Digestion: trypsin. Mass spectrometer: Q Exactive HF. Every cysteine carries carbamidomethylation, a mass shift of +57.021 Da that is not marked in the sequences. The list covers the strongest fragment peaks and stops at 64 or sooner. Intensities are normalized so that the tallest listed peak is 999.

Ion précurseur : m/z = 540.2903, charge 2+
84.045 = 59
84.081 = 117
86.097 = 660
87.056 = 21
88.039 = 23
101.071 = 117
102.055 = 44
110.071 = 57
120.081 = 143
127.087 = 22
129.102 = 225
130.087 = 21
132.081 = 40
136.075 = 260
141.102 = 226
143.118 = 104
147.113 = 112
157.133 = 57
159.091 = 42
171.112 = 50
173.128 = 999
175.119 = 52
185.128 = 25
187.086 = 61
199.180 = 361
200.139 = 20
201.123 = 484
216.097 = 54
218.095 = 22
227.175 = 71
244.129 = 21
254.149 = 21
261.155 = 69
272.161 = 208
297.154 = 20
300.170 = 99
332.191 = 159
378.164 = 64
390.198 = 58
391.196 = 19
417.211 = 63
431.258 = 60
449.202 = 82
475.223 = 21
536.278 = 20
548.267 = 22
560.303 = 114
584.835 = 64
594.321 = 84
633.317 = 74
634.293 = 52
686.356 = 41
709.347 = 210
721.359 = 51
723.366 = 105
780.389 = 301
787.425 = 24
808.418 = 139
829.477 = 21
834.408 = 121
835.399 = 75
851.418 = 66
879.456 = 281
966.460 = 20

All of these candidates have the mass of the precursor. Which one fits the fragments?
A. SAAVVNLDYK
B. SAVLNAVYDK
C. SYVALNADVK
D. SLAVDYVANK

Answer: D

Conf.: 99%
Assignments:
* 147.11 = y_1 +K
* 261.16 = y_2 +N
* 332.19 = y_3 +A
* 431.26 = y_4 +V
* 594.32 = y_5 +Y
* 709.35 = y_6 +D
* 808.42 = y_7 +V
* 879.46 = y_8 +A
* 201.12 = b_2 +SL
* 272.16 = b_3 +A
* 129.10 = y_1-H2O
* 130.09 = y_1-NH3
* 244.13 = y_2-NH3
* 254.15 = b_3-H2O
* 173.13 = a_2
* 143.12 = internal AV-CO
* 157.13 = internal LA-CO
* 171.11 = internal AV
* 185.13 = internal LA
* 378.16 = internal VDY
* 449.20 = internal AVDY
* 84.08 = immonium K-NH3
* 86.10 = immonium L/I
* 87.06 = immonium N
* 88.04 = immonium D
* 136.08 = immonium Y
Probable second peptide in the scan: LIQYGLNEK (2+), giving b_2 227.18, y_3 390.20, y_5 560.30, y_6 723.37, y_7 851.42